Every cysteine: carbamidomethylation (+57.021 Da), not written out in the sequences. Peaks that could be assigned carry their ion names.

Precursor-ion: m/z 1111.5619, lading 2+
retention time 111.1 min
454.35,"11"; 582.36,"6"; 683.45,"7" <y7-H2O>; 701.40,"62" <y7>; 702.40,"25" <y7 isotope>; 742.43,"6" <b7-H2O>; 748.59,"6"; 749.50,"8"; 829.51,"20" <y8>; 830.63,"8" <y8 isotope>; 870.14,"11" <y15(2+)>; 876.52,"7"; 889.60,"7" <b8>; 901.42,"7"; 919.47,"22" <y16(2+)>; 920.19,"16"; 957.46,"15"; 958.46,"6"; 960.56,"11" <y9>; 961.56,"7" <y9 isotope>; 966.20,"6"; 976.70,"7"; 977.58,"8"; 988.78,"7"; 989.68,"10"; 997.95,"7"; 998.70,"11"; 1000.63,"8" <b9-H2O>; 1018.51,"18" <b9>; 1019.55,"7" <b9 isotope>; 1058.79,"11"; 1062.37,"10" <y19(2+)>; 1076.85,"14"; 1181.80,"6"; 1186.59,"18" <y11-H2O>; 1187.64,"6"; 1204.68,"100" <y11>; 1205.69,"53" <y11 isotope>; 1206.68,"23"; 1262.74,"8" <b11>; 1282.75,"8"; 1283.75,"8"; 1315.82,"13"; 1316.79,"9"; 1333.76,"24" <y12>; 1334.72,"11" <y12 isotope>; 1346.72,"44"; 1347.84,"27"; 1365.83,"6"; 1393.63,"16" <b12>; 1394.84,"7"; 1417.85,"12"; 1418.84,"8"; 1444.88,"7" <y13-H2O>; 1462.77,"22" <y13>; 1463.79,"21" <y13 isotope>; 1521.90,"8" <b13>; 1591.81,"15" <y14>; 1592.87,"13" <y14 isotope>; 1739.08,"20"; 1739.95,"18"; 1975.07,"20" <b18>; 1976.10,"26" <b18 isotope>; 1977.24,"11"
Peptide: VGLDVFEEEPFMKPGLADTK, 0.99
Modifications: none
Formula: C101H156N22O32S
Monoisotopic mass: 2221.0977 Da
Cleavages seen: 11 of 19
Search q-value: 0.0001
Precursor neutral mass: 2221.109 Da
Order taken from the database: G2-D4, P10-F11, P14-D18, T19-K20

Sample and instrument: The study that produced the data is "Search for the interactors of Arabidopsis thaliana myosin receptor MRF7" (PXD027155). In terms of species, the sample is from Arabidopsis thaliana. Sample details: strain: Col-0; material: whole seedlings; genotype: overexpression of GFP-ΔMRF7 (lacking DUF593); treatment: GFP-Trap pull-down; time: 2 weeks; medium: half-strength MS agar; extract: GFP-Trap co-immunoprecipitate, in-gel trypsin digest. Enzyme: trypsin. MS instrument: LTQ Orbitrap Velos | fragmentation: CID. Low-resolution MS/MS; allow 0.5 m/z on fragment masses.